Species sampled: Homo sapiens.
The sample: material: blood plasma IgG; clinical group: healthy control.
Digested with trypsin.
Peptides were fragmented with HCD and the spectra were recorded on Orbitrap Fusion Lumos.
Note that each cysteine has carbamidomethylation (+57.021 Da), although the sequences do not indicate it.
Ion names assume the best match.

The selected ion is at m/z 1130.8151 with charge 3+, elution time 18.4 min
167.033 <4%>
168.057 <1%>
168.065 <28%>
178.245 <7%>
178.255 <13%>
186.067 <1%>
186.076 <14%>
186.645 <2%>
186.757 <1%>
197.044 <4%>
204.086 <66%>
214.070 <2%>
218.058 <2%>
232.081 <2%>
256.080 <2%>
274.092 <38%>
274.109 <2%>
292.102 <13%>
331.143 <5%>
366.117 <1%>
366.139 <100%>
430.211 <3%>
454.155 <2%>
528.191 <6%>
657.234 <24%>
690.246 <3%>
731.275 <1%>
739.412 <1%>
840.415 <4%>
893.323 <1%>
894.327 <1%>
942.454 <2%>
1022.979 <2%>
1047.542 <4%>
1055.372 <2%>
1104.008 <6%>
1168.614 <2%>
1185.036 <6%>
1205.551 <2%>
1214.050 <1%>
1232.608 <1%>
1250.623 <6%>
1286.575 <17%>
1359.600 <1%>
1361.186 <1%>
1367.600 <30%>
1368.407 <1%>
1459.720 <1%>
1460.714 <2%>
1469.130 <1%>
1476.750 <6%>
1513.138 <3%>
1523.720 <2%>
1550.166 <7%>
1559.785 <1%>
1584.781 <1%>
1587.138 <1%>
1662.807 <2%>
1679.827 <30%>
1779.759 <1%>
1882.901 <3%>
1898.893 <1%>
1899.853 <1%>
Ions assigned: y(9) at 1047.542, b(2) at 218.058, b(3) at 331.143, b(4) at 430.211, b(7) at 739.412, oxonium HexNAc-2H2O at 168.065, oxonium HexNAc-H2O at 186.076, oxonium HexNAc at 204.086, oxonium NeuAc-H2O at 274.092, oxonium NeuAc at 292.102, oxonium HexHexNAc at 366.139, oxonium Hex2HexNAc at 528.191, oxonium HexHexNAcNeuAc at 657.234, Y1 2+ at 840.415, Y3 2+ at 1022.979, Y4 2+ at 1104.008, Y5 2+ at 1185.036, Y0 at 1476.750, Y1 at 1679.827, Y2 at 1882.901
Plausible peptides:
- CGLVPVLAENYN(+1913.68)K	highly likely, 90%
PTMs: an N-glycan of composition HexNAc4Hex5NeuAc1 on N12 | Molecular formula: C138H224N22O73S | Monoisotopic mass: 3389.4213 Da | Precursor error: +0.6 ppm | Bonds covered: 4 of 12 | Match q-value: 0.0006 | Neutral mass: 3389.423 Da | Residues the ladder does not order: C1-G2, P5-L7, A8-K13